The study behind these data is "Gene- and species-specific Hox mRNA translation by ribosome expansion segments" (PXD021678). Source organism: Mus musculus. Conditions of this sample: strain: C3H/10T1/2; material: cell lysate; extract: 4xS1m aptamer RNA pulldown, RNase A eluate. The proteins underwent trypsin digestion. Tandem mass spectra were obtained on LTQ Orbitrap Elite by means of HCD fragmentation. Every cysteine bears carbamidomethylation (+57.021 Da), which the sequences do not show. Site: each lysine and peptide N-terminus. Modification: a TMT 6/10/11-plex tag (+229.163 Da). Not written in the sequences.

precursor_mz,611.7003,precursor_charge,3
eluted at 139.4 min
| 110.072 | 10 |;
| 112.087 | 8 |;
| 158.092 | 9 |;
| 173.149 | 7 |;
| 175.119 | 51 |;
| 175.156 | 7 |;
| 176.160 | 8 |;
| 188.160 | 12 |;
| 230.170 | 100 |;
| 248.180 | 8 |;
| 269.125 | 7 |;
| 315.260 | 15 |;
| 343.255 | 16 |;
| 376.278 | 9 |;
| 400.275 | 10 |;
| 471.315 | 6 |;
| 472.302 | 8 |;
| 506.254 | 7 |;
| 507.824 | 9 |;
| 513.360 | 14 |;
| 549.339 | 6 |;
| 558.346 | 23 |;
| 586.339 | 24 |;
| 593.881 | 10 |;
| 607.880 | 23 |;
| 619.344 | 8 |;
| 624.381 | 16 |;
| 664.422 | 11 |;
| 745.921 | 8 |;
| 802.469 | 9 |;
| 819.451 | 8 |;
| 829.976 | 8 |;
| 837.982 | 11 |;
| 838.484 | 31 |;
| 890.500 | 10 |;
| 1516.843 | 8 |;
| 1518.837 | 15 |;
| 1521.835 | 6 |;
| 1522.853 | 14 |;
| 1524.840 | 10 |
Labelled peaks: 175.119 is y(1) | 506.254 is y(4) | 619.344 is y(5) | 819.451 is y(7) | 890.500 is y(8) | 624.381 is y(9)^2+ | 745.921 is y(11)^2+ | 343.255 is b(1) | 471.315 is b(2) | 586.339 is b(3) | 472.302 is b(4)^2+ | 507.824 is b(5)^2+ | 558.346 is b(6)^2+ | 607.880 is b(7)^2+ | 664.422 is b(8)^2+ | 158.092 is y(1)-17 | 549.339 is b(6)-18^2+ | 315.260 is a(1) | 112.087 is R-17 immonium | 230.170 is intact tag
Suggested sequence: LQDKATVLTTER [99%]
Precursor error: +1.0 ppm | Share of listed intensity explained: 63% | Backbone bonds with an ion: 9 of 11 | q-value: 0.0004 | Species: Mus musculus